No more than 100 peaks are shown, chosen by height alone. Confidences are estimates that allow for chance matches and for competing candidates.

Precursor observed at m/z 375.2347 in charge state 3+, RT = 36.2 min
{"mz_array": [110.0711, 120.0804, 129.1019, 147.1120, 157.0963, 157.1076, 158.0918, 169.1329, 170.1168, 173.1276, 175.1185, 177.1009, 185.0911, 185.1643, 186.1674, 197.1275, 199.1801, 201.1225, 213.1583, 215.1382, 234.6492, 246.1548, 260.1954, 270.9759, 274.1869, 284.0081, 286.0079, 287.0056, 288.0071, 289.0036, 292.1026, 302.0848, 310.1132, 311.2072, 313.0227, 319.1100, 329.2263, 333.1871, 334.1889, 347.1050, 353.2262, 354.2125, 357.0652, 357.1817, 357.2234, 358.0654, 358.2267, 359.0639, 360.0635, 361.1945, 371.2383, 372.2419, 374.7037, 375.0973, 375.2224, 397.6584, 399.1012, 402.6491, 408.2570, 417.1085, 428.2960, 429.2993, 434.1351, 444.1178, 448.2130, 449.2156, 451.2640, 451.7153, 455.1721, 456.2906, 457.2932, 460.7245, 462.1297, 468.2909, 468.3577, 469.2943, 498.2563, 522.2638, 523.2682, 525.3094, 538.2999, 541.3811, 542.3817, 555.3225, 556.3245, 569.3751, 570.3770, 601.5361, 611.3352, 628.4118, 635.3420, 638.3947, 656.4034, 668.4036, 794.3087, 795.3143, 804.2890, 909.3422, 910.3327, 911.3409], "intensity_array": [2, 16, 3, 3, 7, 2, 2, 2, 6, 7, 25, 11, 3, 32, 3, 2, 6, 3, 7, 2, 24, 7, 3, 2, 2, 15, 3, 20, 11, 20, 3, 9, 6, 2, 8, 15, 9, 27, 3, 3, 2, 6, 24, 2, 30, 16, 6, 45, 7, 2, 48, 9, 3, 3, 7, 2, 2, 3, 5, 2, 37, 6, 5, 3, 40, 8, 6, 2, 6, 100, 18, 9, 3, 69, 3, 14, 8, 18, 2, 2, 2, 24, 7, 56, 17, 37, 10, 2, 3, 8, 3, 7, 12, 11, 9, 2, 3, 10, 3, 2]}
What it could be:
  RSLVISPPVR | 99%
Precursor mass error: -4.5 ppm | Backbone bonds with an ion: 7 of 9 | Taxon: Homo sapiens | Neutral mass: 1122.682 Da
Peak labels: 175.1185 (y1) | 274.1869 (y2) | 371.2383 (y3) | 468.2909 (y4) | 234.6492 (y4(2+)) | 555.3225 (y5) | 668.4036 (y6) | 357.2234 (b3) | 456.2906 (b4) | 569.3751 (b5) | 656.4034 (b6) | 157.1076 (y1-18) | 158.0918 (y1-17) | 353.2262 (y3-18) | 354.2125 (y3-17) | 451.2640 (y4-17) | 538.2999 (y5-17) | 638.3947 (b6-18) | 329.2263 (a3) | 428.2960 (a4) | 541.3811 (a5) | 628.4118 (a6) | 157.0963 (int. SP-28) | 169.1329 (int. PV-28) | 173.1276 (int. SL-28) | 185.0911 (int. SP) | 185.1643 (int. LV-28) | 197.1275 (int. PV) | 201.1225 (int. SL) | 213.1583 (int. LV) | 186.1674 (int. LV-28 M+1) | 358.2267 (b3 M+1) | 372.2419 (y3 M+1) | 429.2993 (a4 M+1) | 457.2932 (b4 M+1) | 469.2943 (y4 M+1) | 542.3817 (a5 M+1) | 556.3245 (y5 M+1) | 570.3770 (b5 M+1)

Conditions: Sample origin: Homo sapiens. Digestion: trypsin. The technique used to fragment the peptides was HCD.